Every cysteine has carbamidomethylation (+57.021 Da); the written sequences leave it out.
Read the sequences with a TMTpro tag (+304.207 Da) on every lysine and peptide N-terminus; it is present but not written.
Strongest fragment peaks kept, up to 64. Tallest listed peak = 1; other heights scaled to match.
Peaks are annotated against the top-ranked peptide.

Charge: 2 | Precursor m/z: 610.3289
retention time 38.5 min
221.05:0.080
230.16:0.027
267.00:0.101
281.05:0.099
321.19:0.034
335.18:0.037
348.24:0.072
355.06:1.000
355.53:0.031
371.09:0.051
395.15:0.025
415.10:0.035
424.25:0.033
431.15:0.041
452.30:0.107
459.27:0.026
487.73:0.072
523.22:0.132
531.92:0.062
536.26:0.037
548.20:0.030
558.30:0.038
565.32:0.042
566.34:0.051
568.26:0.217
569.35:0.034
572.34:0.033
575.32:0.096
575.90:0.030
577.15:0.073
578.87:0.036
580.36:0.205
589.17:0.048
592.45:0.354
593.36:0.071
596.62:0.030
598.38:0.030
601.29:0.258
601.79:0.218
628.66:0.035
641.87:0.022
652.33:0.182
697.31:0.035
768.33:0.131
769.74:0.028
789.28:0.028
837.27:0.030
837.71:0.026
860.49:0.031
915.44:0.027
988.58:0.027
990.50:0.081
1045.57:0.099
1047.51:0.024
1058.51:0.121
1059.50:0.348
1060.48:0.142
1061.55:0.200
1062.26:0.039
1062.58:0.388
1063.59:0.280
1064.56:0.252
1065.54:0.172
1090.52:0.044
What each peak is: 431.15 (y5) | 568.26 (y6 +H) | 697.31 (y7 +E) | 768.33 (y8 +A) | 452.30 (b1 +F) | 523.22 (b2 +A) | 652.33 (b3 +E) | 789.28 (b4 +H) | 860.49 (b5 +A) | 1045.57 (b8 +GGA) | 424.25 (a1) | 601.29 (prec-H2O++) | 569.35 (y6 isotope)
Peptide call: FAEHAGGAR [0.99]
Modified residues: only the fixed ones; Calculated monoisotopic mass: 1218.6430 Da; Matched intensity: 20%; Cleavages seen: 6 of 8; Species: Streptomyces formicae; Precursor neutral mass: 1218.643 Da

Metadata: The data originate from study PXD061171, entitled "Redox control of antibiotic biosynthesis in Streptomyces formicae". The sample was taken from Streptomyces formicae. Protein cleavage by trypsin. Spectra were recorded on Orbitrap Eclipse using CID fragmentation. Fragment tolerance: 0.5 m/z.